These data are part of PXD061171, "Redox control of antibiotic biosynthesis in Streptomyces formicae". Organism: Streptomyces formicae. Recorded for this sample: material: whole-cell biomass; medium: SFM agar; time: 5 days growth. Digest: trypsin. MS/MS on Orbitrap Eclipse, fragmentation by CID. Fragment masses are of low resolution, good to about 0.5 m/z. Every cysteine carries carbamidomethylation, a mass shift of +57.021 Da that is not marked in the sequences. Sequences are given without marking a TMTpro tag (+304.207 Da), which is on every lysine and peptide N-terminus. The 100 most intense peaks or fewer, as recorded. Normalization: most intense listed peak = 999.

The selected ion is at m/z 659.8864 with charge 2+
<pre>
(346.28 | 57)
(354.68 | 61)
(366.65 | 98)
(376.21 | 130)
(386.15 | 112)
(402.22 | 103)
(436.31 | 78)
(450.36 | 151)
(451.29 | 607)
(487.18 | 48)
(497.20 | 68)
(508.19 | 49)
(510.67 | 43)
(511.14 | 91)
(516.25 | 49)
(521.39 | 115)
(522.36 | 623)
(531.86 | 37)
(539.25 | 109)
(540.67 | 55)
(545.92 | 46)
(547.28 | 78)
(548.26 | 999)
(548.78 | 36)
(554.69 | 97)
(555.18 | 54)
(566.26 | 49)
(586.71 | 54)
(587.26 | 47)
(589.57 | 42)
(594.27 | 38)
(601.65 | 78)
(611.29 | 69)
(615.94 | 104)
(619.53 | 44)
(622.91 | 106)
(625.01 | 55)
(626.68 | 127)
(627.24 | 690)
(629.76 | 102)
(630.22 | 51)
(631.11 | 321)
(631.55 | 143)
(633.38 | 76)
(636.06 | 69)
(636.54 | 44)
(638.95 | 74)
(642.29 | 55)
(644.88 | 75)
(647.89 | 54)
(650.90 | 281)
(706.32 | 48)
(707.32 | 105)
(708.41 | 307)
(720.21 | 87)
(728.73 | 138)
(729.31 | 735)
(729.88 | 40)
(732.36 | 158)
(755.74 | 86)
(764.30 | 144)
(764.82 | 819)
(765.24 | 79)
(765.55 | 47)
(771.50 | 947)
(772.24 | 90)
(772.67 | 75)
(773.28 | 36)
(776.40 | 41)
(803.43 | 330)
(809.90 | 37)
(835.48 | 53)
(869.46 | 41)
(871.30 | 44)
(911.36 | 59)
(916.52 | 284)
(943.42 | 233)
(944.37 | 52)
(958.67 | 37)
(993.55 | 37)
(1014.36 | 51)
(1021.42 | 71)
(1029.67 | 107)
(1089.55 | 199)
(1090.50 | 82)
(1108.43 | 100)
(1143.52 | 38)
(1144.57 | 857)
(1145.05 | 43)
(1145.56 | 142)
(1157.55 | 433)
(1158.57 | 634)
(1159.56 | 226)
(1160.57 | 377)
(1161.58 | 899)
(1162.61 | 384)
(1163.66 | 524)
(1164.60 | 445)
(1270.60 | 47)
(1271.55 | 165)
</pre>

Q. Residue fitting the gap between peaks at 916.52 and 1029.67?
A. The step is 113.15; leucine or isoleucine (L/I) has residue mass 113.08 and matches it.

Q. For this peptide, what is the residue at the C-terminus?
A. Arginine, R.

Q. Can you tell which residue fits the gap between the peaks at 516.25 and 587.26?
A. They sit 71.01 apart, and that matches alanine (A) (residue mass 71.04).

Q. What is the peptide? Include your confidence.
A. AGDIAALLDR, 0.99

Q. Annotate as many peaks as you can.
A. {"376.21": "b1", "386.15": "y3-NH3 or y7^2+", "516.25": "y4", "548.26": "b3", "587.26": "y5", "633.38": "a4", "650.90": "precursor-H2O^2+", "732.36": "b5", "771.50": "y7", "803.43": "b6", "869.46": "y8-NH3", "916.52": "b7", "943.42": "y9", "944.37": "y9 13C", "1029.67": "b8", "1144.57": "b9"}

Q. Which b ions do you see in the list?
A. b1, b3, b5, b6, b7, b8 and b9.